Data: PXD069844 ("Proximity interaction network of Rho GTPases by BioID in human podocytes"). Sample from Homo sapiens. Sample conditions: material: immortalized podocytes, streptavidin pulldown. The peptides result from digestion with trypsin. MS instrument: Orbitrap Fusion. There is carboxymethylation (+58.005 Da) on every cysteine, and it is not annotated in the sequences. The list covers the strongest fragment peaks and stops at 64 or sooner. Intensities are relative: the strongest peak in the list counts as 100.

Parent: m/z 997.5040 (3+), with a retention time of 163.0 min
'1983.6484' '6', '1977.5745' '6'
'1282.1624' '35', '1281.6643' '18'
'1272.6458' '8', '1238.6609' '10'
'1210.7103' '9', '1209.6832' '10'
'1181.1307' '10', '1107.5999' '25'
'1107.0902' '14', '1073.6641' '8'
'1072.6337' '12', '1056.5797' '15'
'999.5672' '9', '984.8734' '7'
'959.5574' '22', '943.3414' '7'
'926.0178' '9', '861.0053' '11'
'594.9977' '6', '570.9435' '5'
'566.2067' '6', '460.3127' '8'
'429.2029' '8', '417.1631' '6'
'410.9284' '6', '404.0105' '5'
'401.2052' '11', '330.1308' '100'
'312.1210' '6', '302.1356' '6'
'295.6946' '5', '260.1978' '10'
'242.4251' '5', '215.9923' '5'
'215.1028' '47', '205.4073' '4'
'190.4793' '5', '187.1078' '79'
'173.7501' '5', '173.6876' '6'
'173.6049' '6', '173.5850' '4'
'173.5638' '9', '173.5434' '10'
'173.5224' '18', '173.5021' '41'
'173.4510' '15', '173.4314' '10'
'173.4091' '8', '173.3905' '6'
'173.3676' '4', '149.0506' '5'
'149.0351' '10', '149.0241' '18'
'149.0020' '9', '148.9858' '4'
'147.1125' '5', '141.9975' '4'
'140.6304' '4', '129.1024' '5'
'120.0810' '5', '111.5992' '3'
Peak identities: y1 = 147.11, y2 = 260.20, y4 = 460.31, y9 = 959.56, y10 = 1072.63, y11 = 1209.68, y16 2+ = 861.01, y19 2+ = 1056.58, y20 2+ = 1107.09, y23 2+ = 1281.66, b2 = 215.10, b3 = 330.13, b4 = 429.20, y1-H2O = 129.10, y23-H2O 2+ = 1272.65, b3-H2O = 312.12, a2 = 187.11, a3 = 302.14, a4 = 401.21, internal DVSD = 417.16, imm F = 120.08, y20 2+ isotope = 1107.60, y23 2+ isotope = 1282.16
Best candidate: DVDVSDFTDFEGLDLLHLGSNQITVIK (0.90)
Formula: C133H208N32O46; Matched intensity: 58%; Cleavages seen: 12 of 26; Protein: SLIT and NTRK-like protein 4 (SLITRK4, Q8IW52); Location: 391-417; Protein's organism: Homo sapiens; Neutral mass: 2989.490 Da; Order taken from the database: D1-V2, S5-F7, D9-E11, G12-L16, G19-I23, T24-V25